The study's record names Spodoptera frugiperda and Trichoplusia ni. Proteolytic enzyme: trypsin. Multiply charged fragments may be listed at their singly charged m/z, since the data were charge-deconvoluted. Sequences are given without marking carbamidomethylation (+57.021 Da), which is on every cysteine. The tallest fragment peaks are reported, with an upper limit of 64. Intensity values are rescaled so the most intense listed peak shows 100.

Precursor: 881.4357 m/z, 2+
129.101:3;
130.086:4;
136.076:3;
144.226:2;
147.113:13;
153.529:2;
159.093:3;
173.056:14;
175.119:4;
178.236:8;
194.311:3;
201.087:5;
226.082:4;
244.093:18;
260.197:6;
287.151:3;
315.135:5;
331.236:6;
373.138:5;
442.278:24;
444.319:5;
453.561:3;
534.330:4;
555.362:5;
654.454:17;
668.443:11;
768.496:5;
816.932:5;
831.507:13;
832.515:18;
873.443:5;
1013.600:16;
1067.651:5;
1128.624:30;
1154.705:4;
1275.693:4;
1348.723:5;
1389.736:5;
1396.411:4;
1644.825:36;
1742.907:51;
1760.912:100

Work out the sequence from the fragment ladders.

The precursor has m/z 881.4357 and charge 2+, which gives a neutral mass of 1760.857 Da.

Stepping through the y ions from the C-terminus, beginning from water plus a proton (19.018):
y1 147.113: +128.095 = K
y2 260.197: +113.084 = L/I
y3 331.236: +71.039 = A
y4 444.319: +113.083 = L/I
y6 654.454: +210.135 = perhaps L/I + P (order unknown)
y7 768.496: +114.042 = N
y? 1013.600: +245.104 = residues not identified by this step
y? 1128.624: +115.024 = D
y? 1275.693: +147.069 = F
y? 1389.736: +114.043 = N
The gap from the last y ion to the whole peptide (MH+) is 372.13, which corresponds to residues not identified by this step

The b series is read from the N-terminus and starts from a proton (1.007):
b? 173.056: +172.049 = perhaps D + G (order unknown)
b? 244.093: +71.037 = A
b? 373.138: +129.045 = E

That gives [gap 172.049]AENFD[gap 245.104]N[gap 210.135]LALK; these steps do not settle the rest. L = Leu or Ile.

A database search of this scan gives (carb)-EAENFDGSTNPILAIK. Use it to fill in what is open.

172.049 Da is (carb)-E, whose residues add up to 172.048.
245.104 Da is GST, whose residues add up to 245.101.
210.135 Da is PI, whose residues add up to 210.137.
Whole peptide: calculated 1760.858 Da, measured 1760.857.

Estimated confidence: 90%
Assigned peaks: 129.101 is y1-H2O, 130.086 is y1-NH3, 147.113 is y1, 173.056 is b1, 226.082 is b2-H2O, 244.093 is b2, 260.197 is y2, 331.236 is y3, 373.138 is b3, 444.319 is y4, 654.454 is y6, 768.496 is y7, 1013.600 is y10, 1128.624 is y11, 1275.693 is y12, 1389.736 is y13